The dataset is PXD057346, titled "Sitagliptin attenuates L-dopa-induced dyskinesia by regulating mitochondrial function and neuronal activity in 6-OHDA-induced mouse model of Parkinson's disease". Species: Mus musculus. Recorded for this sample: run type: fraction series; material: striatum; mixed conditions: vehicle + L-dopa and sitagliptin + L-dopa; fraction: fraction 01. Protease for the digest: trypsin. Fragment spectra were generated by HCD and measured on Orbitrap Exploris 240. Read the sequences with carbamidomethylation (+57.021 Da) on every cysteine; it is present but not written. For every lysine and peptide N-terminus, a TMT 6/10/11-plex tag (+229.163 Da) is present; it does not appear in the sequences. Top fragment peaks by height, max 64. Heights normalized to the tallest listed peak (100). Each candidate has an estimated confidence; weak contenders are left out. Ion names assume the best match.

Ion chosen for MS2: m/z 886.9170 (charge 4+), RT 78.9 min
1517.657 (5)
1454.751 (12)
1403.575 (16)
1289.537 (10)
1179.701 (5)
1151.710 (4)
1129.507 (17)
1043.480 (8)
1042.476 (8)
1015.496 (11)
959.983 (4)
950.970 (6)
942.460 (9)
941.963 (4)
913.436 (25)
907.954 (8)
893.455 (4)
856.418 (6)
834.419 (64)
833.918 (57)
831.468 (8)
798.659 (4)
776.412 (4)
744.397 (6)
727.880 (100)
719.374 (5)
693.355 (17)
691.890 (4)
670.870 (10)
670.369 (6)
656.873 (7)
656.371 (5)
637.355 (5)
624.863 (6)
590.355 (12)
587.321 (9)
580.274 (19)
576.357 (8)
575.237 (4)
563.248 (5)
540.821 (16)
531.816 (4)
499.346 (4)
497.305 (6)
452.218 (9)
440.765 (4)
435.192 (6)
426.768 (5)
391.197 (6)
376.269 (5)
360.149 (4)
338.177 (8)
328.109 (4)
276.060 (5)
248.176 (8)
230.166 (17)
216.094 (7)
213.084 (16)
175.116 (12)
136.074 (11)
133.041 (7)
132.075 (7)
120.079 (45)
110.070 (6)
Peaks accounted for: 175.12: y1+; 338.18: y2+; 452.22: y3+; 580.27: y4+; 693.36: y5+; 856.42: y6+; 913.44: y7+; 1042.48: y8+; 1129.51: y9+; 1289.54: y10+; 1403.58: y11+; 499.35: b2+; 440.77: b5++; 497.31: b6++; 540.82: b7++; 1179.70: b8+; 590.36: b8++; 670.37: b9++; 1454.75: b10+; 727.88: b10++; 776.41: b11++; 833.92: b12++; 950.97: b14++; 435.19: y3-NH3+; 563.25: y4-NH3+; 531.82: b7-H2O++; 719.37: b10-NH3++; 941.96: b14-H2O++; 942.46: b14-NH3++; 1151.71: a8+; 213.08: internal DP; 216.09: internal SQ; 276.06: internal CD; 328.11: internal DPD; 360.15: internal PDF; 575.24: internal PDFSQ; 110.07: imm(H); 120.08: imm(F); 133.04: imm(C(cam)); 136.07: imm(Y); 230.17: intact tag; 670.87: b9++ iso1; 834.42: b12++ iso1; 1043.48: y8+ iso1
Call: LRPHFLSVCDPDFSQINCSEGYIQNYR
Reliability: very high
Molecular formula: C153[13C]4H235N42[15N]O47S2; Intensity explained: 84%; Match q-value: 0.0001; Protein match: Phospholipid phosphatase 3 (Plpp3, Q99JY8); Residues: 155-181; Organism: Mus musculus; Order not shown by the fragments: L1-R2, P3-F5, F13-S14, Q15-I16